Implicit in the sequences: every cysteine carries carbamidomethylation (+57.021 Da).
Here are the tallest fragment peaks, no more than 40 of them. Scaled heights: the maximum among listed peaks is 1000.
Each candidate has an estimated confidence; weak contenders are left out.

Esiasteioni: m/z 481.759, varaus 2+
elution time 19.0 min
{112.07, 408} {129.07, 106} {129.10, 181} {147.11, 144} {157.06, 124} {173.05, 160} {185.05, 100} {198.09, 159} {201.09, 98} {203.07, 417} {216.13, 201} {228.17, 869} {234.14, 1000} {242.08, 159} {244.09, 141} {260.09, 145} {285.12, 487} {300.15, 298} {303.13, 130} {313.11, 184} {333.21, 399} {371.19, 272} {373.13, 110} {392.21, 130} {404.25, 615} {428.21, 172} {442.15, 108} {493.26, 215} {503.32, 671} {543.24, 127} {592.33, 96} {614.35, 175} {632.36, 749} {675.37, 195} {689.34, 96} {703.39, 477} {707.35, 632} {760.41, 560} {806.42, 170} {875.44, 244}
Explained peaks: 147.11 [y1], 234.14 [y2], 392.21 [y4], 493.26 [y5], 592.33 [y6], 707.35 [y7], 806.42 [y8], 371.19 [b3], 216.13 [y2-H2O], 689.34 [y7-H2O], 129.10 [a1], 228.17 [a2]
Putative peptide: K[+27.9949]VDVTGTSK
Confidence: moderate, 75%
Could also be: [+27.9949]-KVDVTGTSK [very weak, 15%]
Positional isomers that this scan does not fully resolve.
Measured neutral mass: 961.503 Da

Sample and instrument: The digesting enzyme was trypsin. Instrument = Orbitrap Fusion Lumos; fragmentation = HCD.